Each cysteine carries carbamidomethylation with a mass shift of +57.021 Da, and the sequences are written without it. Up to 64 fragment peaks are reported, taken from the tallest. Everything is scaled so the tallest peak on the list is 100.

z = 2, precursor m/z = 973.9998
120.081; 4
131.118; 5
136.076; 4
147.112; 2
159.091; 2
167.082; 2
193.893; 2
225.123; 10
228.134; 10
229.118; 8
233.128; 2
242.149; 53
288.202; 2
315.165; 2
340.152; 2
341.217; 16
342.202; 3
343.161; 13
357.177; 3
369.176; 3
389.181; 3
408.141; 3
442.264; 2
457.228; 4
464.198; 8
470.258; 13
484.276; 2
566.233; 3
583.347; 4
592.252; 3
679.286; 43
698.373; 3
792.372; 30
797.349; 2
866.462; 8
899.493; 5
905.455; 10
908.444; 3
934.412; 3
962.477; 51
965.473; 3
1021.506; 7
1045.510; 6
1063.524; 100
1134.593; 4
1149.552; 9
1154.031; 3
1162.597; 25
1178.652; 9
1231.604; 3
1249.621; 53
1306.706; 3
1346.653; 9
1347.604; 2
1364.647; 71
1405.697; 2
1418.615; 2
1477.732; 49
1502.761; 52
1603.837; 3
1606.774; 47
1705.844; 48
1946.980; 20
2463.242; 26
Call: LQVELDSVTGLLSQS[+27.9949]DSK (tentative) / LQVELDSVTGLLSQSDS[+27.9949]K (tentative)
From protein: Myosin-9 (Myh9, Q8VDD5); Position in protein: 1278-1295; Species: Mus musculus; Precursor neutral mass: 1945.985 Da
Labelled peaks, taking the likeliest candidate:
147.112 y1
225.123 b2-NH3
228.134 internal QV
229.118 internal VE
242.149 b2
341.217 b3
342.202 internal VEL
357.177 internal QVE
442.264 a4
457.228 internal VELD
464.198 y4
470.258 b4
583.347 b5
592.252 y5
679.286 y6
698.373 b6
792.372 y7
866.462 b8-H2O
905.455 y8
908.444 y17-H2O++
962.477 y9
1045.510 y10-H2O
1063.524 y10
1162.597 y11
1231.604 y12-H2O
1249.621 y12
1364.647 y13
1477.732 y14
1606.774 y15
1705.844 y16
1946.980 prec

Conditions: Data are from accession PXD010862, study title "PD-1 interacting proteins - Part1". Source organism: Mus musculus. Sample details: material: CD4+ effector T cells; extract: Strep-Tactin affinity purification of PD-1 complexes. The enzyme used for digestion was trypsin. The spectra were recorded on Orbitrap Fusion Lumos. Multiply charged fragments may be listed at their singly charged m/z, since the data were charge-deconvoluted.